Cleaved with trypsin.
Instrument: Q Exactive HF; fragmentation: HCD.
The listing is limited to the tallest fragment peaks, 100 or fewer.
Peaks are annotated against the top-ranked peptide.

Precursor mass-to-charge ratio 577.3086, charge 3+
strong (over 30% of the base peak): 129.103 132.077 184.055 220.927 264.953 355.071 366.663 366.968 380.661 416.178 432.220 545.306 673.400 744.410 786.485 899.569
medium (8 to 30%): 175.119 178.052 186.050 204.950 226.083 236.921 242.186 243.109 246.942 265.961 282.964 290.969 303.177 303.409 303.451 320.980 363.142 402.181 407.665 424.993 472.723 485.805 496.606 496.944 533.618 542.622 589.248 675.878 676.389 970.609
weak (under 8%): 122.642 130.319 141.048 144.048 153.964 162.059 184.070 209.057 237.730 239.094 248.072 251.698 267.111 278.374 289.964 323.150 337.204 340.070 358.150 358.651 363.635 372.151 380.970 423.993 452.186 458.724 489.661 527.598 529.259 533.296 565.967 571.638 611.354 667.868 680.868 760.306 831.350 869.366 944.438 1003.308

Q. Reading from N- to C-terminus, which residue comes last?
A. Residue: arginine (R).

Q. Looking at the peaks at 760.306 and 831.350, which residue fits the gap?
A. It works out to 71.044, which fits alanine (A) (residue mass 71.037).

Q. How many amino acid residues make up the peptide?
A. 15 amino acid residues.

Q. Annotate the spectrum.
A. y_1+ +R at 175.12 | y_3+ +GA at 303.18 | y_4+ +E at 432.22 | y_5+ +I at 545.31 | y_6+ +K at 673.40 | y_6++ at 337.20 | y_7+ +L at 786.49 | y_8+ +I at 899.57 | y_9+ +A at 970.61 | y_9++ at 485.81 | y_11++ +NH at 611.35 | y_12++ +E at 675.88 | y_13++ +H at 744.41 | y_13+++ at 496.61 | b_2+ +NQ at 243.11 | b_6+ at 760.31 | b_6++ at 380.66 | b_7+ +A at 831.35 | b_7++ at 416.18 | b_8+ +I at 944.44 | b_8++ at 472.72 | b_9++ +L at 529.26 | b_2-NH3+ at 226.08 | b_3-NH3+ at 363.14 | b_6-NH3++ at 372.15 | b_7-NH3++ at 407.67 | precursor-NH3+++ at 571.64 | internal LK at 242.19 | internal HE at 267.11 | internal ENHA at 452.19

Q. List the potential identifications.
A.
1) NQHENHAILKIEGAR, 99%